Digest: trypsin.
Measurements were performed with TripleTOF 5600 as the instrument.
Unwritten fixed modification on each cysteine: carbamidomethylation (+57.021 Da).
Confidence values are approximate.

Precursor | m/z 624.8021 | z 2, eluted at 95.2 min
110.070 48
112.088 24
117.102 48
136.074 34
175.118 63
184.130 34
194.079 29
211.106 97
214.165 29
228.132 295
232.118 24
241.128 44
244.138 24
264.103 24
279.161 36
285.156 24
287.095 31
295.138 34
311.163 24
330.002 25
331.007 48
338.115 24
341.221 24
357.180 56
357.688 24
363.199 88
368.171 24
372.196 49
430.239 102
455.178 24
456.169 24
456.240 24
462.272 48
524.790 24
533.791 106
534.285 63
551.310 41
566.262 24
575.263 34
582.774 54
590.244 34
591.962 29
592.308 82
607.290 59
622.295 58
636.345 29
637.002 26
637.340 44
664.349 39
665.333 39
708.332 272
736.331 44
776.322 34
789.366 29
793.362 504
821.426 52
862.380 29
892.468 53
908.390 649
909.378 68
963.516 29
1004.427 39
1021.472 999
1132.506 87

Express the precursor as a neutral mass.
1247.590 Da, i.e. (m/z − 1.00728) × 2.

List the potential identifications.
VQIDGNCVTSR, probability 0.99

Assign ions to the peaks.
immonium R-NH3	112.088
y1	175.118
b2-NH3	211.106
b2	228.132
y2-H2O	244.138
b3	341.221
y3	363.199
b4	456.240
y4	462.272
y10-H2O++	566.262
y10++	575.263
y5	622.295
y6	736.331
y7-NH3	776.322
y7	793.362
y8	908.390
y9-NH3	1004.427
y9	1021.472
y10-NH3	1132.506

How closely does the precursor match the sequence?
The computed m/z is 624.8037; the error is therefore -2.6 ppm.